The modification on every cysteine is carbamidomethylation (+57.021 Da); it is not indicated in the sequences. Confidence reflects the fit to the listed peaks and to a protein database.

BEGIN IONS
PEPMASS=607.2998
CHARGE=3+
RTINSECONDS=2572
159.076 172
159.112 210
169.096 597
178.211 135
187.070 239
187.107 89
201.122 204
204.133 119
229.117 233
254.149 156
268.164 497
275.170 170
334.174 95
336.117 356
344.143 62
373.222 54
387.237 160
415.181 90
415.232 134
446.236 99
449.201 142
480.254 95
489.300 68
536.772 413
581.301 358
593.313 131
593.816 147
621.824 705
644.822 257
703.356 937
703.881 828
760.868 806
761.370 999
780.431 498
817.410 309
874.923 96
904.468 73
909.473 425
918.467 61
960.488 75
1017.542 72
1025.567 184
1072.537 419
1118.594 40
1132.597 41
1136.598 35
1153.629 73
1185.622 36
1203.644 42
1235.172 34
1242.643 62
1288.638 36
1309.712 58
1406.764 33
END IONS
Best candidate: ADIDYGLYEAKTTFGR
Conf.: 99%
Elemental formula: C82H122N20O27; Calculated monoisotopic mass: 1818.8788 Da; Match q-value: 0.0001; Source protein: Small ribosomal subunit protein uS3 (rpsC, A0QSD7); Protein's organism: Mycolicibacterium smegmatis; Measured neutral mass: 1818.878 Da
Peak identities:
a2: 159.076
b2: 187.070
internal DI-28: 201.122
internal DI: 229.117
internal YGL: 334.174
internal DYG: 336.117
internal DID: 344.143
b4: 415.181
y8-18^2: 446.236
internal IDYG: 449.201
y4: 480.254
y9^2: 536.772
y5: 581.301
y10^2: 593.313
y10^2+i: 593.816
y11^2: 621.824
y12^2: 703.356
y13^2: 760.868
y13^2+i: 761.370
y7: 780.431
y14^2: 817.410
y15^2: 874.923
y8: 909.473
y9: 1072.537
y10: 1185.622
y11: 1242.643

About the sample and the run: Organism: Mycolicibacterium smegmatis. The sample: material: cells; genotype: ApeB-FLAG; treatment: anhydrotetracycline induction; dose: 10 ng/mL anhydrotetracycline; time: stationary phase (24 h); medium: Middlebrook 7H9 with 0.2% glycerol and 0.05% Tween 80; extract: anti-FLAG immunoprecipitation eluate. Proteins were digested with trypsin. Data were collected with HCD fragmentation on Orbitrap Fusion Lumos.